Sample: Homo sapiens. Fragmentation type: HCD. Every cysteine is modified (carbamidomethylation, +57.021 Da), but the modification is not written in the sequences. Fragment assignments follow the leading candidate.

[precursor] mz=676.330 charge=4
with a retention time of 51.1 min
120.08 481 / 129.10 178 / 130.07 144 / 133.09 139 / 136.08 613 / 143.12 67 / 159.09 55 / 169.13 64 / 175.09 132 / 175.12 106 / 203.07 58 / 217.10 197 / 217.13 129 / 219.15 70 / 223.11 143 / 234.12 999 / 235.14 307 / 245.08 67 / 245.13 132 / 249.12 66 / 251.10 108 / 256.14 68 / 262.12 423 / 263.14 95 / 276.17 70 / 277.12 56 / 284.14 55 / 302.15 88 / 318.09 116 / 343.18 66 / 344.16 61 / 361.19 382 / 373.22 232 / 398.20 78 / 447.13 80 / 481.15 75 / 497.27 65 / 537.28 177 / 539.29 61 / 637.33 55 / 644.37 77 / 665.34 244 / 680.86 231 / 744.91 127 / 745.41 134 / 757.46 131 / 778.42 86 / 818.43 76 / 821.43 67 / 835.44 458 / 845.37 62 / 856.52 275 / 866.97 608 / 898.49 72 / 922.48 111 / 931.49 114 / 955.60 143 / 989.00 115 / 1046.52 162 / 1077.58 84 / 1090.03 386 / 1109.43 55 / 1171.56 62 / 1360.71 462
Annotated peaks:
m/z 120.08: immonium F
m/z 136.08: immonium Y
m/z 159.09: immonium W
m/z 234.12: a2
m/z 262.12: b2
m/z 343.18: b3-18
m/z 344.16: b3-17
m/z 361.19: b3
m/z 539.29: y9^2
m/z 680.86: y11^2
m/z 744.91: y12^2
m/z 745.41: y12^2 iso1
m/z 818.43: y13^2
m/z 866.97: y14^2
m/z 922.48: y15-18^2
m/z 931.49: y15^2
m/z 989.00: y16^2
m/z 1046.52: y17^2
m/z 1077.58: y9
m/z 1090.03: y18^2
m/z 1171.56: y19^2
m/z 1360.71: y11
Rank 1: NFVYSDDEPFKPWKGLQ[Deamidated]TNFRL (prob. 65%); else NFVYSDDEPFKPWKGLQTN[Deamidated]FRL (prob. 25%)
Localization is not certain.
From protein: DNA dC->dU-editing enzyme APOBEC-3D (APOBEC3D, Q96AK3)
Protein's organism: Homo sapiens
Observed mass: 2701.291 Da